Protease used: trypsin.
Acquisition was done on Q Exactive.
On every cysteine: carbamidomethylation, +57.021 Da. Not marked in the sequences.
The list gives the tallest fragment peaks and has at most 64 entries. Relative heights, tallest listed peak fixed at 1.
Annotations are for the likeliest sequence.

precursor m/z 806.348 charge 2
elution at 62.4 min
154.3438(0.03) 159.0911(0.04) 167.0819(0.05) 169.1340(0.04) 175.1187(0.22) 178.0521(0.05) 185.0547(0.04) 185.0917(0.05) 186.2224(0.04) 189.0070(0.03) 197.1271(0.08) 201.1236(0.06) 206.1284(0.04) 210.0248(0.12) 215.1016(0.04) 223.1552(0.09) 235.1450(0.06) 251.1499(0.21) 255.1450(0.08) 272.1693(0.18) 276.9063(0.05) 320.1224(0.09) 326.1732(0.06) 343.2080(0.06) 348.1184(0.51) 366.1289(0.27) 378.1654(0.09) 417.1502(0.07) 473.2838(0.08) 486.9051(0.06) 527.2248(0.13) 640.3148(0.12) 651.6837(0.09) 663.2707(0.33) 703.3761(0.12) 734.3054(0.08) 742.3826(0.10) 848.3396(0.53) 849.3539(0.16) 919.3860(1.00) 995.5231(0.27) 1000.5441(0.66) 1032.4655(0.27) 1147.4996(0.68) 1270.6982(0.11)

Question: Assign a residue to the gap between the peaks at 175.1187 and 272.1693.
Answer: The step is 97.0506; proline (P) has residue mass 97.0528 and matches it.

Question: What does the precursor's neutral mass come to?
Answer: Neutral mass: 1610.681 Da; formula: (m/z − 1.00728) × 2.

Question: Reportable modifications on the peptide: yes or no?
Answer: No reportable modification.

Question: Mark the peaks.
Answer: 175.1187 is y(1); 272.1693 is y(2); 343.2080 is y(3); 663.2707 is y(5); 734.3054 is y(6); 848.3396 is y(7); 919.3860 is y(8); 1032.4655 is y(9); 1147.4996 is y(10); 366.1289 is b(3); 255.1450 is y(2)-NH3; 185.0547 is b(2)-H2O; 348.1184 is b(3)-H2O; 215.1016 is internal-VD; 378.1654 is internal-YVD

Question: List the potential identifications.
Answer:
1) DSYVDIANACCAPR (99%)

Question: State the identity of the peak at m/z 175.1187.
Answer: The signal at m/z 175.1187 corresponds to y(1), namely the last residue (R), charge 1+.

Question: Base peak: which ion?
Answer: mz=919.3860; ion=y(8); description=the last 8 residues (ANACCAPR), charge 1+

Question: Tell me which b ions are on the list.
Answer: b3.

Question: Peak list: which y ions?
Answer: y1, y2, y3, y5, y6, y7, y8, y9 and y10.